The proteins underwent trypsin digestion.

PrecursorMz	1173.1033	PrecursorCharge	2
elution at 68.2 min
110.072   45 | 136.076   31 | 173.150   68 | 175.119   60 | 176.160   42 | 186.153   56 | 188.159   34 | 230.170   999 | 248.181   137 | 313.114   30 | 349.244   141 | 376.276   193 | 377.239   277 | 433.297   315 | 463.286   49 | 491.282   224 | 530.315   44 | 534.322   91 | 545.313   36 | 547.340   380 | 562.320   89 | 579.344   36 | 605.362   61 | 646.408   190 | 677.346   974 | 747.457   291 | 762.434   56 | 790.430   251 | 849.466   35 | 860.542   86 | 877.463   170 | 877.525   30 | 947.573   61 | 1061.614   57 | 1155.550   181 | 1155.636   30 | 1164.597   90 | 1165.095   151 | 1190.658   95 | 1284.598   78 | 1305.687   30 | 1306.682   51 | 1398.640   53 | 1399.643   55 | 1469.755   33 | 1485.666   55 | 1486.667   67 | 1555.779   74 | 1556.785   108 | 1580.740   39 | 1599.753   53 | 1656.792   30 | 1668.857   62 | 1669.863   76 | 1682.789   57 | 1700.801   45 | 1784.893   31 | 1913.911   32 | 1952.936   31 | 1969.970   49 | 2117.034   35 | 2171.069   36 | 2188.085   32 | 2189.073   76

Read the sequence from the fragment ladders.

Taking the precursor at m/z 1173.1033 with its charge of 2+, we get a neutral mass of 2344.192 Da.

Start at 19.018 (water plus a proton) and follow the y series from the C-terminus:
y1 376.276: +357.258 = K(+229.16)
y2 433.297: +57.021 = G
y3 547.340: +114.043 = N
y4 646.408: +99.068 = V
y5 747.457: +101.049 = T
y6 860.542: +113.085 = L/I
y7 947.573: +87.031 = S
y8 1061.614: +114.041 = N
y9 1190.658: +129.044 = E
y10 1305.687: +115.029 = D
y12 1555.779: +250.092 = tentatively S + Y, order unknown
y13 1668.857: +113.078 = L/I
Gap between the last y ion and the whole peptide (MH+): 676.34 = an open gap

The b series is read from the N-terminus and starts from a proton (1.007):
b1 377.239: +376.232 = F with the terminal +229.16
b2 491.282: +114.043 = N
b3 562.320: +71.038 = A
b4 677.346: +115.026 = D
b5 790.430: +113.084 = L/I
b6 877.463: +87.033 = S
b8 1155.550: +278.087 = tentatively D + Y, or M + M(+15.99), order unknown
b9 1284.598: +129.048 = E
b10 1398.640: +114.042 = N
b11 1485.666: +87.026 = S

Across the two ladders, b 877.463 to the complement of y 1305.687: 163.06 = Y

The peptide in the match is (tmt)-FNADISYDENSITVNGK(tmt), at 2344.195 Da by calculation. The mass differences alone cannot distinguish L from I.

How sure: 99%
Ion assignments: 136.076: imm Y | 230.170: whole tag | 349.244: a1 | 376.276: y1 | 377.239: b1 | 433.297: y2 | 463.286: a2 | 491.282: b2 | 530.315: y3-NH3 | 534.322: a3 | 547.340: y3 | 562.320: b3 | 646.408: y4 | 677.346: b4 | 747.457: y5 | 762.434: a5 | 790.430: b5 | 849.466: a6 | 860.542: y6 | 877.463: b6 | 947.573: y7 | 1061.614: y8 | 1155.550: b8 | 1164.597: precursor-NH3^2 | 1165.095: precursor-NH3^2 13C | 1190.658: y9 | 1284.598: b9 | 1305.687: y10 | 1398.640: b10 | 1399.643: b10 13C | 1485.666: b11 | 1486.667: b11 13C | 1555.779: y12 | 1556.785: y12 13C | 1580.740: b12-H2O | 1668.857: y13 | 1669.863: y13 13C | 1682.789: b13-NH3